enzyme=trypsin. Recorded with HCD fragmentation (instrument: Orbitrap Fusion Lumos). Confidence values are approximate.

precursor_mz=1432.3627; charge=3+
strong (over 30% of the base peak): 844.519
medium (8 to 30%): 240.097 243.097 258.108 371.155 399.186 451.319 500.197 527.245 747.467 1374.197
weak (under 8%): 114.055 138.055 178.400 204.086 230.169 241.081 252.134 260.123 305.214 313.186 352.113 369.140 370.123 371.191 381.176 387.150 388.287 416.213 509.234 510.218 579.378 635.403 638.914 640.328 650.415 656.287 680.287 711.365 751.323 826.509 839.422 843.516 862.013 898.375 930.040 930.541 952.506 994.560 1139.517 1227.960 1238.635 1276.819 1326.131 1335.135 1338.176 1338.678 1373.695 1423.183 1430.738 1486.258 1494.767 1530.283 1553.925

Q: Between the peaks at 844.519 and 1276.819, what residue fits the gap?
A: The spacing of 432.300 matches lysine (K) with a TMTpro tag, whose residue mass is 432.302.

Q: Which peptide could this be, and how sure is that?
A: [+42.0106]-AEQEPTAEQLAQIAAENEEDEHS[+79.9663]VNYK[+304.2071]PPAQK[+304.2071]
Confidence in the match: high, 99%
Other contenders: none found

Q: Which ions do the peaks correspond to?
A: 114.055 (b(1)+) | 240.097 (EQ-H2O internal) | 243.097 (b(2)+) | 258.108 (EQ internal) | 305.214 (cleaved tag) | 313.186 (QLA internal) | 369.140 (EQE-H2O internal) | 371.155 (b(3)+) | 371.191 (EQL internal) | 387.150 (EQE internal) | 399.186 (EPTA internal) | 451.319 (y(1)+) | 500.197 (b(4)+) | 527.245 (PTAEQ internal) | 579.378 (y(2)+) | 638.914 (y(6)++) | 640.328 (PTAEQL internal) | 650.415 (y(3)+) | 680.287 (b(6)-H2O+) | 747.467 (y(4)+) | 751.323 (b(7)-H2O+) | 844.519 (y(5)+) | 898.375 (b(8)+) | 930.040 (y(11)-H3PO4++) | 930.541 (y(11)-H3PO4++ iso1) | 994.560 (y(12)-H3PO4++) | 1139.517 (b(10)+) | 1276.819 (y(6)+) | 1338.176 (y(18)-H3PO4++) | 1338.678 (y(18)-H3PO4++ iso1) | 1373.695 (y(19)-H3PO4++) | 1374.197 (y(19)-H3PO4++ iso1) | 1553.925 (y(8)+)

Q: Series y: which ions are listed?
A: y1, y2, y3, y4, y5, y6 and y8.